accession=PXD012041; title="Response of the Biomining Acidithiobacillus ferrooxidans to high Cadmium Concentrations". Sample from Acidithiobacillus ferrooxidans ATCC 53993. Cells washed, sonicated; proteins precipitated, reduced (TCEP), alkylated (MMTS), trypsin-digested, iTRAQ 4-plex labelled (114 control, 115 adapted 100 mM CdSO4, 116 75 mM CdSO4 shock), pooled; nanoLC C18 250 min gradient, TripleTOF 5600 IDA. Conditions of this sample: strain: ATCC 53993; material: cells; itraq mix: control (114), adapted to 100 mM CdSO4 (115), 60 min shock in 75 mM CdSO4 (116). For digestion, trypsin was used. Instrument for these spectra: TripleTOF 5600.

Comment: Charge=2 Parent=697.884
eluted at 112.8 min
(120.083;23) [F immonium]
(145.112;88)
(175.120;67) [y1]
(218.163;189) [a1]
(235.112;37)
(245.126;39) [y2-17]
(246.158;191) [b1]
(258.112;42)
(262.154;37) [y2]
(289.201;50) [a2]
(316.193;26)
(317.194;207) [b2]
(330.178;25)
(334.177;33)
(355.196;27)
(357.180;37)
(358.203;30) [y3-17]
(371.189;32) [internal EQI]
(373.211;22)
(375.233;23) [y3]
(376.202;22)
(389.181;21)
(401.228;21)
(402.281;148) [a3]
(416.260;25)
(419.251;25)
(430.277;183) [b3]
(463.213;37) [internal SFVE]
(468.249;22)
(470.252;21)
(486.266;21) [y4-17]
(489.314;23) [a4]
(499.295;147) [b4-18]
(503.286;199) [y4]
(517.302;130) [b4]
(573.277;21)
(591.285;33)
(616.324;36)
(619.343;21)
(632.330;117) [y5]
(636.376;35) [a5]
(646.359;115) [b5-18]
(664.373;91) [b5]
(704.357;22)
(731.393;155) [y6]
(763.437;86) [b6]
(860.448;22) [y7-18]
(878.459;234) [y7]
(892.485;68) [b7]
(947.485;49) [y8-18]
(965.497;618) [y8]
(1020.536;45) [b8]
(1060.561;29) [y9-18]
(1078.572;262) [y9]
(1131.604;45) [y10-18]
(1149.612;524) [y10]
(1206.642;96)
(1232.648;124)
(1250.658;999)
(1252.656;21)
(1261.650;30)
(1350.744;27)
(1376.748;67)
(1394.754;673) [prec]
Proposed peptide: [iTRAQ4plex]-TALSFVEQISR, 0.99
PTMs: an iTRAQ 4-plex tag on the N-terminus; Matched intensity: 71%; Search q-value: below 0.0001; Taxon: Acidithiobacillus ferrooxidans